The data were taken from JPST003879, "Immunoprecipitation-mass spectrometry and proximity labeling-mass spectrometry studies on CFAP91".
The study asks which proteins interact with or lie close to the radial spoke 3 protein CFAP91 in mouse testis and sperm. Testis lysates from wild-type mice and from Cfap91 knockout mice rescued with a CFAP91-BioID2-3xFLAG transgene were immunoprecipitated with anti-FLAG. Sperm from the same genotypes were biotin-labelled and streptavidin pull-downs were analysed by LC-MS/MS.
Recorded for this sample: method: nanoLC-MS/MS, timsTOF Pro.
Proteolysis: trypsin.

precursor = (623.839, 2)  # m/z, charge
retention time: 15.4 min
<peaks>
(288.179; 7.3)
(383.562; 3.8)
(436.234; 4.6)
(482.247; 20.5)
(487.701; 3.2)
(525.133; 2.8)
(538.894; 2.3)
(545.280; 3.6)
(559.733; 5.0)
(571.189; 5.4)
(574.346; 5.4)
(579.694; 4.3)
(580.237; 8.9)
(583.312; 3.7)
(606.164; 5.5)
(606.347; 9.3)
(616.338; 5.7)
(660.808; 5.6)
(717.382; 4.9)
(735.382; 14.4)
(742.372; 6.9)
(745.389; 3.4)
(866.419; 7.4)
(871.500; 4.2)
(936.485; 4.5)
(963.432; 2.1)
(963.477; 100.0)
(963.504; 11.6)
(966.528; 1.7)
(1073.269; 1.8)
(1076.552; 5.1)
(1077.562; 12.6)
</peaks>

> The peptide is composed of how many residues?
12 amino acid residues.

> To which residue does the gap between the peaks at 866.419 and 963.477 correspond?
They sit 97.058 apart, and that matches proline (P) (residue mass 97.053).

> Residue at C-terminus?
The residue is lysine (K).

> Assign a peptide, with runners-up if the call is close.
{"VAIPMEGLSTTK": "very strong, 99%"}

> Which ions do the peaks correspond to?
436.234 = y4+ | 482.247 = y9++ | 606.347 = y6+ | 717.382 = y7-H2O+ | 735.382 = y7+ | 866.419 = y8+ | 963.477 = y9+ | 1076.552 = y10+

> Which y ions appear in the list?
y4, y6, y7, y8, y9 and y10.